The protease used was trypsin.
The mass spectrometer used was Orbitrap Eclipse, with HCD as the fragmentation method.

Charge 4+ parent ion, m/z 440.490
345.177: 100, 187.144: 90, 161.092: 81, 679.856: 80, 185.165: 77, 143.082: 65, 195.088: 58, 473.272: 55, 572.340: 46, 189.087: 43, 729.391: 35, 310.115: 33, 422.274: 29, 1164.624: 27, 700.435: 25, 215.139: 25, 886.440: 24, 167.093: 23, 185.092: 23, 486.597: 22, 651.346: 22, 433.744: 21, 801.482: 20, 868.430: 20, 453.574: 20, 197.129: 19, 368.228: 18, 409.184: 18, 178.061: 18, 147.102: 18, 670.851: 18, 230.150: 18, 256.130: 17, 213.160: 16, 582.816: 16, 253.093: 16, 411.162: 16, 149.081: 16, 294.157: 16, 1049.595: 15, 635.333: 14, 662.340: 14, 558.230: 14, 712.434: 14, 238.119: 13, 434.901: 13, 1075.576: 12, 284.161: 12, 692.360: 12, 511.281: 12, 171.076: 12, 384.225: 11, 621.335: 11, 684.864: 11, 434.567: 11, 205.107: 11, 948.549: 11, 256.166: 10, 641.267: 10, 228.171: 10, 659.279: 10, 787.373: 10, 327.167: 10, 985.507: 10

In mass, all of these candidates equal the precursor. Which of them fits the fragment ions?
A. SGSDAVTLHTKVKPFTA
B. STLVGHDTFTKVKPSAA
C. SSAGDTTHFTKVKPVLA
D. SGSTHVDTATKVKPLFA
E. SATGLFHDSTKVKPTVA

B, i.e. STLVGHDTFTKVKPSAA. b and y ions matched in the spectrum: 1 for A, 17 for B, 0 for C, 0 for D and 1 for E.

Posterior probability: 99%
Interpreted peaks:
* 143.082 = y2-H2O
* 161.092 = y2
* 167.093 = int GH-CO
* 171.076 = b2-H2O
* 185.092 = int PS
* 185.165 = int LV-CO
* 187.144 = int TL-CO
* 189.087 = b2
* 195.088 = int GH
* 197.129 = int TL-H2O
* 213.160 = int LV
* 215.139 = int TL
* 228.171 = int KV
* 230.150 = int TK
* 238.119 = int PSA-H2O
* 253.093 = int HD
* 256.130 = int PSA
* 284.161 = b3-H2O
* 294.157 = int VGH
* 310.115 = int GHD
* 327.167 = y4-H2O
* 345.177 = y4
* 384.225 = int KPSA
* 409.184 = int VGHD
* 411.162 = int GHDT
* 434.567 = y12+++
* 434.901 = y12+++ iso1
* 453.574 = y13+++
* 473.272 = y5
* 486.597 = y14+++
* 572.340 = y6
* 582.816 = y11++
* 635.333 = b12-NH3++
* 651.346 = y12++
* 670.851 = y13-H2O++
* 679.856 = y13++
* 700.435 = y7
* 729.391 = y14++
* 801.482 = y8
* 948.549 = y9
* 1049.595 = y10
* 1164.624 = y11